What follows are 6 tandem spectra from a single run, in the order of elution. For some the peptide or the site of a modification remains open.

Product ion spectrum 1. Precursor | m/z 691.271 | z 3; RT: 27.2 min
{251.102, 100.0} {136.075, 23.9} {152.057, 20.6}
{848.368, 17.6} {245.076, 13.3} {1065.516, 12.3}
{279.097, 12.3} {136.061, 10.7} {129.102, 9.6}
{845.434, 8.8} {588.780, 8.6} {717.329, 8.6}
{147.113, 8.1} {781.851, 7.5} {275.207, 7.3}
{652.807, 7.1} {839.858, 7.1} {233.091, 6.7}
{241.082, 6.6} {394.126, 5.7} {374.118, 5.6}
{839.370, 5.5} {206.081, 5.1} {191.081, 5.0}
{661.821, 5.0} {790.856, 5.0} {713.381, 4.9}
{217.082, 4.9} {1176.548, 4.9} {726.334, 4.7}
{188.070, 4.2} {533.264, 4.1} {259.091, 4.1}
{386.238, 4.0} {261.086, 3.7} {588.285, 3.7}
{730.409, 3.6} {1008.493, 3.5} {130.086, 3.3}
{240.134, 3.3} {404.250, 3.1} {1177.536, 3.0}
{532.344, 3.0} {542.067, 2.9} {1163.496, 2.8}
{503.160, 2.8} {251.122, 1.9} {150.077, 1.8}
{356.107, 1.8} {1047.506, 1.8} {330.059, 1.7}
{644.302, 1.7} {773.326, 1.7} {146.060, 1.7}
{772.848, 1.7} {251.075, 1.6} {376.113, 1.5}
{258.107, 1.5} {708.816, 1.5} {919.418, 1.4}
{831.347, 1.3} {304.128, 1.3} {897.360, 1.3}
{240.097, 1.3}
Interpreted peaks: y1-H2O = 129.102, y1-NH3 = 130.086, imm. Y = 136.075, y1 = 147.113, int(DE-CO) = 217.082, int(EQ-H2O) = 240.097, int(EE-H2O) = 241.082, int(DE) = 245.076, a2 = 251.102, int(EQ) = 258.107, int(EE) = 259.091, b2-H2O = 261.086, y2 = 275.207, b2 = 279.097, int(DEE-H2O) = 356.107, int(DEE) = 374.118, b3-H2O = 376.113, y3-H2O = 386.238, b3 = 394.126, y3 = 404.250, int(DEEE) = 503.160, y4 = 532.344, y9-H3PO4++ = 533.264, y12-H3PO4++ = 726.334, y6-H3PO4 = 730.409, y13-H3PO4++ = 790.856, y7-H3PO4 = 845.434, y14-H3PO4++ = 848.368, y14++ = 897.360, y8-H3PO4 = 1008.493, y9-H3PO4 = 1065.516, y9 = 1163.496
Interpretation: DYDEEEQGYDS[Phospho]EKEKK - very high, 99%
Molecular formula: C83H123N20O40P | Theoretical neutral mass: 2070.7943 Da | Organism: Homo sapiens | Order not shown by the fragments: D1-Y2, E4-Q7, G8-E12

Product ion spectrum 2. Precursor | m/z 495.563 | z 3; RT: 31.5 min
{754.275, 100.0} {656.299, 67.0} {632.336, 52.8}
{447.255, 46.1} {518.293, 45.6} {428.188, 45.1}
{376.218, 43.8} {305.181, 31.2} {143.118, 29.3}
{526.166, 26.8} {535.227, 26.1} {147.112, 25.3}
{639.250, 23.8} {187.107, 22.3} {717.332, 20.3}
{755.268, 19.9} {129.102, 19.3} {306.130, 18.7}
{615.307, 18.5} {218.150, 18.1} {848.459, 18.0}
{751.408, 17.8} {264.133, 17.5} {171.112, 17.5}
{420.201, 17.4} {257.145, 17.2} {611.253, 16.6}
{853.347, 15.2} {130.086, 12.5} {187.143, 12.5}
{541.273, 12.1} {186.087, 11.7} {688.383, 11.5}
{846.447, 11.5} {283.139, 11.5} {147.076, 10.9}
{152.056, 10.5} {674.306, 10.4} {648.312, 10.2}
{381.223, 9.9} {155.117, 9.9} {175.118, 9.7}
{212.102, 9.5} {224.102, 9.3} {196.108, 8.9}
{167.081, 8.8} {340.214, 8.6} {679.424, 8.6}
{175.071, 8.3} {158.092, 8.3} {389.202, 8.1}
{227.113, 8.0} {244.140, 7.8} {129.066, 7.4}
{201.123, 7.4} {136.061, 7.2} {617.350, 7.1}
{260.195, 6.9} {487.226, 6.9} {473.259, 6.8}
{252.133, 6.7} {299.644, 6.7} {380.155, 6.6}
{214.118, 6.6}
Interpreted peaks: y1-H2O = 129.102, y1-NH3 = 130.086, y1 = 147.112, int(NA-CO) = 158.092, int(NA) = 186.087, y2-NH3 = 201.123, int(VN) = 214.118, y2 = 218.150, b2-NH3 = 227.113, b2 = 244.140, y3 = 305.181, y4 = 376.218, b4-H3PO4 = 428.188, y5 = 447.255, y6 = 518.293, b4 = 526.166, b5-H3PO4 = 541.273, a5 = 611.253, y7-NH3 = 615.307, y7 = 632.336, b5 = 639.250, b6-H3PO4 = 656.299, b6 = 754.275, b7 = 853.347
Interpretation: SRS[Phospho]DIDVNAAASAK - high, 95%
Molecular formula: C56H98N19O26P | Theoretical neutral mass: 1483.6668 Da | Organism: Homo sapiens | Order not shown by the fragments: S1-R2, S3-D4

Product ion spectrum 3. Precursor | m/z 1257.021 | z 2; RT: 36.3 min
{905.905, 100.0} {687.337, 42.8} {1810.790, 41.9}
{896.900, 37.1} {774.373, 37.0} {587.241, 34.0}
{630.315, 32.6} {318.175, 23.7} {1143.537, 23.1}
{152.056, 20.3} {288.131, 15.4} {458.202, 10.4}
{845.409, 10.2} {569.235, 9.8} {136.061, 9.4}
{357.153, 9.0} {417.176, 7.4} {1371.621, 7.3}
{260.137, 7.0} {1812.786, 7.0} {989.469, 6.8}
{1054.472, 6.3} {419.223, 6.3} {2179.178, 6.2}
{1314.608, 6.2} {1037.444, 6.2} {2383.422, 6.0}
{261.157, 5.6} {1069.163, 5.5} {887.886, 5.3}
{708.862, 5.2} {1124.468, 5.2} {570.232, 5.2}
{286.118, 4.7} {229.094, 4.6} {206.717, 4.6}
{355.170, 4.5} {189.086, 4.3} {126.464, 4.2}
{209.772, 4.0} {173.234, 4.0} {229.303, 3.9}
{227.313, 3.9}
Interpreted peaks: b2 = 189.086, int(GGGG) = 229.094, y3 = 261.157, y4 = 318.175, y5 = 419.223, y8 = 630.315, y9 = 687.337, y10 = 774.373, y11 = 845.409, y26-H2O++ = 896.900, y26++ = 905.905, y13 = 989.469, y15 = 1143.537, y18 = 1314.608, y19 = 1371.621, y26 = 1810.790
Interpretation: TSS[Phospho]FAEPGGGGGGGGGGPGGSASGPGGTGGGK - moderate, 65% or T[Phospho]SSFAEPGGGGGGGGGGPGGSASGPGGTGGGK - very low, 10% or TS[Phospho]SFAEPGGGGGGGGGGPGGSASGPGGTGGGK - very low, 10%
These differ only in where the modification sits.
Organism: Homo sapiens

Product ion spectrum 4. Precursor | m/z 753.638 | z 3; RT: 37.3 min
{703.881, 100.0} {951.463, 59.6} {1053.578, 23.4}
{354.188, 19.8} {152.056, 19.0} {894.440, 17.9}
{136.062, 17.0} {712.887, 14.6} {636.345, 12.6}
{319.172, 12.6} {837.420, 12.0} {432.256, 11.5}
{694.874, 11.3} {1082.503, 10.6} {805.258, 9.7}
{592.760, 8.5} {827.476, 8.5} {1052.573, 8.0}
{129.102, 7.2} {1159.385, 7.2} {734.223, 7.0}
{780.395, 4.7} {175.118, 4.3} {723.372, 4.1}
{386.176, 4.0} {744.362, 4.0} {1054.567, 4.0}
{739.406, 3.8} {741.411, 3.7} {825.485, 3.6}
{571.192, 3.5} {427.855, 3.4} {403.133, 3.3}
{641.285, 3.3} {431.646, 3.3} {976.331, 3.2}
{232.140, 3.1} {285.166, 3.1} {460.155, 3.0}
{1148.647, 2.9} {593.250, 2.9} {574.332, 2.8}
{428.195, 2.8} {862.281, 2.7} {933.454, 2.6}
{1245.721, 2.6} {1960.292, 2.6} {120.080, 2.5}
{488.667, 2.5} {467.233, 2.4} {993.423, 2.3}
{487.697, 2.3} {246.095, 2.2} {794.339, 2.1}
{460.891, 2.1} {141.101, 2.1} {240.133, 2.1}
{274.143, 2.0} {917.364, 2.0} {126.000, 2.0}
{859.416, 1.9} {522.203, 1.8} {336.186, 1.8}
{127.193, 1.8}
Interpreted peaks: imm. F = 120.080, y1 = 175.118, y2 = 232.140, y3 = 319.172, b10++ = 403.133, b11++ = 431.646, y4 = 432.256, b12++ = 460.155, y11-H2O++ = 467.233, b13++ = 488.667, b7-H3PO4 = 522.203, y6 = 636.345, y7 = 723.372, b9 = 734.223, y8 = 780.395, b10 = 805.258, y9 = 837.420, b11 = 862.281, y10 = 894.440, y11-H2O = 933.454, y11 = 951.463, b13 = 976.331, y12 = 1082.503, b16-H2O = 1159.385
Interpretation: HS[Phospho]SGGGGGGAGGGGGSMGGGGSGFISGR - low, 55% or HSS[Phospho]GGGGGGAGGGGGSMGGGGSGFISGR - low, 40%
These differ only in where the modification sits.
Organism: Homo sapiens

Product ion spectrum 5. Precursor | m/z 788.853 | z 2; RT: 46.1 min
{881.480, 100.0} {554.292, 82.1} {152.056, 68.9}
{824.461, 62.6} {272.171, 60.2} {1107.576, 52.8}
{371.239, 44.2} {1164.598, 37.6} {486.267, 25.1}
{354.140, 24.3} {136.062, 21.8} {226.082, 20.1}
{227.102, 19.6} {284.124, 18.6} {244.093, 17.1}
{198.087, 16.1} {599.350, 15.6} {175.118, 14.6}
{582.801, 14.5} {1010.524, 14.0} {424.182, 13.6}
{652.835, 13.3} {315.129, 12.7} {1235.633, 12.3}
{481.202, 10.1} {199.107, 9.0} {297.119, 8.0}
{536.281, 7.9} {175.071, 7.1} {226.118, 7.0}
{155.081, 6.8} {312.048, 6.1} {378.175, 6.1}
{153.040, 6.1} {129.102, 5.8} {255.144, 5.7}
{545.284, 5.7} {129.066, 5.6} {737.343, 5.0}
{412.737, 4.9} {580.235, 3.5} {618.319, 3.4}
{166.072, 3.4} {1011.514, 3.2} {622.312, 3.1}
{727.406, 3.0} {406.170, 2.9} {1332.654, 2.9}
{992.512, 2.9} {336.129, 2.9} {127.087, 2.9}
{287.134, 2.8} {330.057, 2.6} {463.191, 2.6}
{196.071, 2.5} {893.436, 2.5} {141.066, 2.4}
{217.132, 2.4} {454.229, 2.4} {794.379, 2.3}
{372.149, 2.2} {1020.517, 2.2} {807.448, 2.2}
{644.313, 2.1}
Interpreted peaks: int(GP-CO) = 127.087, int(AG) = 129.066, int(GP) = 155.081, b2 = 175.071, y1 = 175.118, int(PE-CO) = 199.107, int(PQ) = 226.118, int(PE) = 227.102, b3-H3PO4 = 244.093, y2-NH3 = 255.144, y2 = 272.171, int(GPE) = 284.124, b4-H3PO4 = 315.129, y3 = 371.239, b5-H3PO4 = 372.149, y7++ = 412.737, int(PQLD) = 454.229, y4 = 486.267, y10-H2O++ = 545.284, y10++ = 554.292, y11++ = 582.801, y5 = 599.350, y12++ = 618.319, y13-H3PO4++ = 652.835, y6 = 727.406, y7 = 824.461, y8 = 881.480, y9-H2O = 992.512, y9 = 1010.524, y10 = 1107.576, y11 = 1164.598, y12 = 1235.633
Interpretation: SSS[Phospho]AGPEGPQLDVPR - very high, 98%
Molecular formula: C62H102N19O27P | Theoretical neutral mass: 1575.6930 Da | Organism: Homo sapiens | Order not shown by the fragments: none

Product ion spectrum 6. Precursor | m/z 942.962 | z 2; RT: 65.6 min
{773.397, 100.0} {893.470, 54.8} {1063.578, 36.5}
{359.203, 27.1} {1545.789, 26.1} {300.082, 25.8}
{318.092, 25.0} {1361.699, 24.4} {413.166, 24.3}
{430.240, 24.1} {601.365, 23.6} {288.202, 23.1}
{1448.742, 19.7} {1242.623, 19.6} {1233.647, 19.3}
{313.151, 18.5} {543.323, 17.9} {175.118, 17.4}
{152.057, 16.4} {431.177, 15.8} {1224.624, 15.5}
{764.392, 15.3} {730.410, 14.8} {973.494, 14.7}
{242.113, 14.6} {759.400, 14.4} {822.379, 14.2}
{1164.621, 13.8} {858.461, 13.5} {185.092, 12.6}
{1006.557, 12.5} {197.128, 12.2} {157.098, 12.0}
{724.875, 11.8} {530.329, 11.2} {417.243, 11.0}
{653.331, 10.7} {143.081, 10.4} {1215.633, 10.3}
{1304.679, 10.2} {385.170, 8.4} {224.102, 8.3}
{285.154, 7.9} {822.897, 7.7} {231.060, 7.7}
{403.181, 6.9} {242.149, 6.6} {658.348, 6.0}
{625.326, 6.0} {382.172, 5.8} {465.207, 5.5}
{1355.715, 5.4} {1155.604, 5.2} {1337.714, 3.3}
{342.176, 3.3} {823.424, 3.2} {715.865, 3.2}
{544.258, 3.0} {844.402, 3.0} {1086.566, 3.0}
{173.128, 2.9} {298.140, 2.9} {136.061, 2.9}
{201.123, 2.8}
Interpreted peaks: b2 = 143.081, int(PS-CO) = 157.098, y1 = 175.118, int(PS) = 185.092, int(VP) = 197.128, int(PSG-H2O) = 224.102, int(PSG) = 242.113, b3 = 242.149, y2 = 288.202, int(PSGA) = 313.151, y3 = 417.243, y4 = 530.329, y5 = 601.365, y14-H3PO4++ = 724.875, y6 = 730.410, y15-H3PO4++ = 773.397, y15++ = 822.379, y7 = 893.470, y8 = 1006.557, y9 = 1063.578, y10 = 1164.621, y11-H3PO4 = 1233.647, y12-H3PO4 = 1304.679, y13-H3PO4 = 1361.699, y14-H3PO4 = 1448.742, y15-H3PO4 = 1545.789
Interpretation: AAVPSGAS[Phospho]TGIYEALELR - very high, 98%
Molecular formula: C79H130N21O30P | Theoretical neutral mass: 1883.9030 Da | Order not shown by the fragments: P4-S8

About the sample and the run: The origin of the sample is Homo sapiens. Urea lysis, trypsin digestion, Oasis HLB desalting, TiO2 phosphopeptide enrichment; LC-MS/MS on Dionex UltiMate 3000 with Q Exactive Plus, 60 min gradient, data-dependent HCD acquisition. Sample details: material: cancer cell line. The protease here was trypsin. Mass spectrometer: Q Exactive Plus. Fragmentation method: HCD.